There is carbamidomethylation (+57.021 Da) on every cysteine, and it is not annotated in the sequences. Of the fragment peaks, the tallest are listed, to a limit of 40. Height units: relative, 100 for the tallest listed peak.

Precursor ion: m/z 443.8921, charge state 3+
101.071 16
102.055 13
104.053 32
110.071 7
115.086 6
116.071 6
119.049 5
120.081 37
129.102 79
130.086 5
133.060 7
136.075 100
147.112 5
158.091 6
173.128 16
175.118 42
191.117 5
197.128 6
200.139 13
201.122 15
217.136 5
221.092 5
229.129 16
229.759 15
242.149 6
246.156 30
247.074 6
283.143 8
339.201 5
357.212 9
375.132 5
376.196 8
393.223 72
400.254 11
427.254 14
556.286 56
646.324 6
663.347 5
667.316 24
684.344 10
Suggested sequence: AKSLMDQYFAR (0.99)
Modifications: none
Molecular formula: C59H92N16O17S
Monoisotopic mass: 1328.6547 Da
Explained intensity: 71%
From protein: Eukaryotic translation initiation factor 4 gamma 2 (EIF4G2, P78344)
Residues: 270-280
Measured neutral mass: 1328.654 Da
Order taken from the database: A1-K2, S3-L4, M5-D6
Peak identities: {"Imm-Y": 136.075, "y3": 393.223, "y4": 556.286, "y1": 175.118, "Imm-F": 120.081, "Imm-M": 104.053, "y2": 246.156, "y5-NH3": 667.316, "internal SL-CO": 173.128, "y2-NH3": 229.129, "Imm-Q": 101.071, "internal SL": 201.122, "b2": 200.139, "b4": 400.254, "y5": 684.344, "y3-NH3": 376.196, "b6": 646.324, "y1-NH3": 158.091, "internal MD": 247.074, "internal MDQ": 375.132}

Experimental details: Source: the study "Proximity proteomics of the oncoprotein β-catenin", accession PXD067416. organism=Homo sapiens. Conditions of this sample: strain: HEK293T; material: cells, streptavidin pull-down of biotinylated proteins; treatment: biotin; dose: 500 µM biotin; time: 3 h biotin labelling; medium: DMEM with 10% fetal bovine serum. Digestion protease: trypsin. For these measurements the instrument was LTQ Orbitrap Velos and fragmentation was done by HCD.